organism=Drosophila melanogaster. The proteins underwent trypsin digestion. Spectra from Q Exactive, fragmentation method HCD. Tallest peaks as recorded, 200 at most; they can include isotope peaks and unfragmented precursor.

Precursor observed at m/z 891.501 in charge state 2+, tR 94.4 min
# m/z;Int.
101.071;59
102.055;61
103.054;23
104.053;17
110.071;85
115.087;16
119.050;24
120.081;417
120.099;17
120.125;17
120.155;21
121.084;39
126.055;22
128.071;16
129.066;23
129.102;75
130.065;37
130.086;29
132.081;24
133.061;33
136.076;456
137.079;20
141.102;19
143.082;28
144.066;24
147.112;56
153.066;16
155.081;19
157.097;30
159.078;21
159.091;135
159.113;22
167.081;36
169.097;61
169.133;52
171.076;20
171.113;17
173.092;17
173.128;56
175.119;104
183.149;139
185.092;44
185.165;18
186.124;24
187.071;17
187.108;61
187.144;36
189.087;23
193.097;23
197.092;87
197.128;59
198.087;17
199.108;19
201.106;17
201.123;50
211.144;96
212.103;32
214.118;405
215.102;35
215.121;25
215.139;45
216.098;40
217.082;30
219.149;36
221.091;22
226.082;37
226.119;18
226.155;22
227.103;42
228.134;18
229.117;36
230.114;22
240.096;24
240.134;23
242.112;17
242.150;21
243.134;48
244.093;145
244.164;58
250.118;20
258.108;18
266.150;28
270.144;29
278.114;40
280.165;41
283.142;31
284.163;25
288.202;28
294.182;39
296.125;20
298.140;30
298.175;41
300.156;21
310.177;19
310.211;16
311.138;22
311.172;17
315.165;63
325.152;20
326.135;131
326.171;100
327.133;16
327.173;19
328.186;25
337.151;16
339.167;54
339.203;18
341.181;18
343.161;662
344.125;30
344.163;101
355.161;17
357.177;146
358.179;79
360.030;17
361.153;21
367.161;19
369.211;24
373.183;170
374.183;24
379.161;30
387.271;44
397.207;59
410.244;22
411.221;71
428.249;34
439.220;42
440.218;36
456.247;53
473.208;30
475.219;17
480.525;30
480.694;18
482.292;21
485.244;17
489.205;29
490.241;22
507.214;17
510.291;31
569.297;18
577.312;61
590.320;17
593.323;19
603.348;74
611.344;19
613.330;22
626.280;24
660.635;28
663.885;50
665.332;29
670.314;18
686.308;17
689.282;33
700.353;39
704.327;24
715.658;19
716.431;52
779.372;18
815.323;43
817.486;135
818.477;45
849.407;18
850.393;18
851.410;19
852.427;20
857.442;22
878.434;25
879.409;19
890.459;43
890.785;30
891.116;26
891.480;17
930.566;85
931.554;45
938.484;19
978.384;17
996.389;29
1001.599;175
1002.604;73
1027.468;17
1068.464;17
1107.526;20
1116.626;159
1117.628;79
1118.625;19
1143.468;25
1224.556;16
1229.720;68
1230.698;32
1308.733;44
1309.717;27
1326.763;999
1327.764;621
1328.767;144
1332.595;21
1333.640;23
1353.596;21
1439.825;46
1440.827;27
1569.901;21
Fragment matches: 175.119 (y1); 288.202 (y2); 387.271 (y3); 603.348 (y5); 716.431 (y6); 817.486 (y7); 930.566 (y8); 1001.599 (y9); 1116.626 (y10); 1229.720 (y11); 1326.763 (y12); 663.885 (y12++); 214.118 (b2); 343.161 (b3); 456.247 (b4); 197.092 (b2-NH3); 325.152 (b3-H2O); 326.135 (b3-NH3); 439.220 (b4-NH3); 186.124 (a2); 315.165 (a3); 428.249 (a4); 159.078 (internal DA-CO); 173.128 (internal LS-CO); 183.149 (internal LP-CO); 187.071 (internal DA); 187.144 (internal LT-CO); 189.087 (internal SE-CO); 197.128 (internal LT-H2O); 201.123 (internal LS); 211.144 (internal LP); 215.139 (internal LT); 216.098 (internal NE-CO); 217.082 (internal SE); 226.082 (internal NE-H2O); 229.117 (internal LD); 243.134 (internal EL); 244.093 (internal NE); 300.156 (internal LDA); 326.171 (internal PLD); 339.167 (internal NEL-H2O); 357.177 (internal NEL); 397.207 (internal PLDA); 510.291 (internal PLDAL); 611.344 (internal PLDALT); 102.055 (E immonium); 215.121 (b2 isotope); 327.173 (internal PLD isotope); 344.163 (b3 isotope); 358.179 (internal NEL isotope); 1002.604 (y9 isotope); 1117.628 (y10 isotope); 1118.625 (y10 2nd isotope); 1327.764 (y12 isotope); 1328.767 (y12 2nd isotope)
Hits:
1. VNELPLDALTLSEVLR 99%
Modifications: none
Calculated monoisotopic mass: 1780.9935 Da
Explained intensity: 55%
Backbone bonds with an ion: 13 of 15
Protein match: ATP-dependent chromatin assembly factor large subunit (Acf, Q9V9T4)
Species: Drosophila melanogaster
Observed mass: 1780.987 Da